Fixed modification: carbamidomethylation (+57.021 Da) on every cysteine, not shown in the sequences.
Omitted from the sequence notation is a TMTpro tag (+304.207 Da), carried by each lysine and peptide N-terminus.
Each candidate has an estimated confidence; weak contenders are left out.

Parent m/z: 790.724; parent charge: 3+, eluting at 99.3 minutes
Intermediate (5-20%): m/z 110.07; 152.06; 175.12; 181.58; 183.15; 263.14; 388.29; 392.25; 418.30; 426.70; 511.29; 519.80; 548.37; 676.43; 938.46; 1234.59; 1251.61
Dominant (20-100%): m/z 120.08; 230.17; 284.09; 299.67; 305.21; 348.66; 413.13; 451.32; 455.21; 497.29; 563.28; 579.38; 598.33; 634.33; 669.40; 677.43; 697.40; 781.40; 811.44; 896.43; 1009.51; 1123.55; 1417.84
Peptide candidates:
  SHS(ph)VGGPLQNIDFSQRPF (prob. 85%)
  S(ph)HSVGGPLQNIDFSQRPF (prob. 15%)
Elemental formula: C96[13C]7H158N27[15N]2O33P | Share of listed intensity explained: 51% | Bond coverage: 11 of 17 | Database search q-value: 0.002 | Taxon: Mus musculus | Observed mass: 2369.150 Da | Order taken from the database: H2-S3, V4-G5, P7-L8, S14-R16, P17-F18
Ions assigned (best match):
- 263.14: y2+
- 634.33: y5+
- 781.40: y6+
- 896.43: y7+
- 1009.51: y8+
- 1123.55: y9+
- 1251.61: y10+
- 392.25: b1+
- 348.66: b3++
- 426.70: b5++
- 455.21: b6++
- 1234.59: y10-NH3+
- 511.29: b2-H2O+
- 598.33: b3-H3PO4+
- 299.67: b3-H3PO4++
- 697.40: b4-H3PO4+
- 811.44: b6-H3PO4+
- 110.07: immonium H
- 120.08: immonium F
- 305.21: whole tag

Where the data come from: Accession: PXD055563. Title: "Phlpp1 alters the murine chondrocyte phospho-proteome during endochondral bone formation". Sample source (organism): Mus musculus. Recorded for this sample: material: chondrocytes; extract: phosphopeptide enriched (Fe-NTA); fraction: 12. Proteins were proteolysed with trypsin. The spectra were recorded on Orbitrap Fusion Lumos.